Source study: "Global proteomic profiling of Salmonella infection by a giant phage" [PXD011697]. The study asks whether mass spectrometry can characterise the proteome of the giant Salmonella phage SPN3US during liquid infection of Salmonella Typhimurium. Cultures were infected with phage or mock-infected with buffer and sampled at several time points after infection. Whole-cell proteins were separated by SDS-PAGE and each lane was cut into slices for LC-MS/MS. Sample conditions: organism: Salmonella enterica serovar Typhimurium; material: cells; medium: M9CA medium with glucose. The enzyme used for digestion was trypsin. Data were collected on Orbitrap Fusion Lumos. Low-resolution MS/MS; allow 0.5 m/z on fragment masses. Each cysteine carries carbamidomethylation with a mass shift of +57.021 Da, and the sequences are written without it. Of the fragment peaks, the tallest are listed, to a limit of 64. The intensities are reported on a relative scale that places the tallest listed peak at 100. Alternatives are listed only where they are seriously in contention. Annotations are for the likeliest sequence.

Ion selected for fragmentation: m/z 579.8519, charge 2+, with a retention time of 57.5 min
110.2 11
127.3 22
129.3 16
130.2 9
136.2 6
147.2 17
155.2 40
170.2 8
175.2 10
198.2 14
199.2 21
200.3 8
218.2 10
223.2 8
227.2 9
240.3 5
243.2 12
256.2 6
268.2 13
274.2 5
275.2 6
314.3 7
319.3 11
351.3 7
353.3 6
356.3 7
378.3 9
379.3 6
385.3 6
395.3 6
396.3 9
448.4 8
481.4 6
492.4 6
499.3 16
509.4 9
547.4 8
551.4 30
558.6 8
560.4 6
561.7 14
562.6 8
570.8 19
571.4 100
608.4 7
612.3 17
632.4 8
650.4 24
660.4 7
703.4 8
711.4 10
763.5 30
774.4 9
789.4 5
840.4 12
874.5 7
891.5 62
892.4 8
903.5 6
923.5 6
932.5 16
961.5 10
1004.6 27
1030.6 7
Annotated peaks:
y(1) +R	175.2
y(3) +GY	395.3
y(5) +GV	551.4
y(6) +V	650.4
y(7) +L	763.5
y(8) +Q	891.5
y(9) +L	1004.6
b(1) +(+26.02)-K	155.2
b(2) +L	268.2
b(3) +Q	396.3
b(4) +L	509.4
b(5) +V	608.4
y(6)-H2O	632.4
y(8)-NH3	874.5
b(3)-H2O	378.3
b(4)-NH3	492.4
a(1)	127.3
a(2)	240.3
a(4)	481.4
p-H2O++	570.8
immonium Y	136.2
y(8) isotope	892.4
Possible peptides:
* (+26.02)-KLQLVGVGYR 80%
* other 20%
Neutral mass: 1157.689 Da